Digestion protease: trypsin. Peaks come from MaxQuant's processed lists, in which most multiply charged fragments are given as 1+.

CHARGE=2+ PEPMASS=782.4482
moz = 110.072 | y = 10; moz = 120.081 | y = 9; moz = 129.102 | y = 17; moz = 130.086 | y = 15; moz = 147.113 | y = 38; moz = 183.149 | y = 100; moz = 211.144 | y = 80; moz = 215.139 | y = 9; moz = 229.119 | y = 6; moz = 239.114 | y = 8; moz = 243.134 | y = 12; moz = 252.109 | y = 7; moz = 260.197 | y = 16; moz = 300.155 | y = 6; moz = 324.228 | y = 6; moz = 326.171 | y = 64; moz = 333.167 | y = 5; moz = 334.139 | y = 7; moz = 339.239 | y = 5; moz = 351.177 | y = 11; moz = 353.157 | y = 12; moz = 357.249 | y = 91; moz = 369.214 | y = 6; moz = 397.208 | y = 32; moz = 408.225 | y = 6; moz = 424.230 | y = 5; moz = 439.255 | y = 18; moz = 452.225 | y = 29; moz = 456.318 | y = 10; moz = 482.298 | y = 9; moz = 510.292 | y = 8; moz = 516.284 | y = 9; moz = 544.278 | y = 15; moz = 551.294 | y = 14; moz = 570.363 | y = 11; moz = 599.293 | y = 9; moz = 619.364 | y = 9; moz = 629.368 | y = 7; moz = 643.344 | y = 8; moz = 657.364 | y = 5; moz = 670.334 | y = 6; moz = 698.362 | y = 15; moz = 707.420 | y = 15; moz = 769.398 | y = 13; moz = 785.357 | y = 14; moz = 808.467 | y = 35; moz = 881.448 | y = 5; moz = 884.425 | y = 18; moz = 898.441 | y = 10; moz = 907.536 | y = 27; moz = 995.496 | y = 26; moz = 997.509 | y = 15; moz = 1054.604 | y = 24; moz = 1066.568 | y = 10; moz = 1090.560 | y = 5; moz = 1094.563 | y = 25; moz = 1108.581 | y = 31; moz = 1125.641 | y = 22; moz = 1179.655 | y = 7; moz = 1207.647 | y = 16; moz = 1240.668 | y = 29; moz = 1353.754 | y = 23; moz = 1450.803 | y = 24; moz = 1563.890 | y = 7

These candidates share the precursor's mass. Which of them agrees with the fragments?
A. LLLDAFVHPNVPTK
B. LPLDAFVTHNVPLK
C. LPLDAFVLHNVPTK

Option: B; peptide: LPLDAFVTHNVPLK.

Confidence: 99%
Fragment annotation:
110.072  Imm-H
120.081  Imm-F
129.102  y1-H2O
130.086  y1-NH3
147.113  y1
183.149  a2
211.144  b2
229.119  internal LD
239.114  internal TH
252.109  internal HN
260.197  y2
300.155  internal LDA
324.228  b3
326.171  internal PLD
334.139  internal DAF
339.239  y3-H2O
351.177  internal HNV
353.157  internal THN
357.249  y3
397.208  internal PLDA
439.255  b4
452.225  internal VTHN
456.318  y4
482.298  a5
510.292  b5
544.278  internal PLDAF
570.363  y5
629.368  a6
643.344  internal PLDAFV
657.364  b6
707.420  y6
808.467  y7
907.536  y8
1054.604  y9
1090.560  b10-H2O
1108.581  b10
1125.641  y10
1179.655  a11
1207.647  b11
1240.668  y11
1353.754  y12
1450.803  y13
1563.890  prec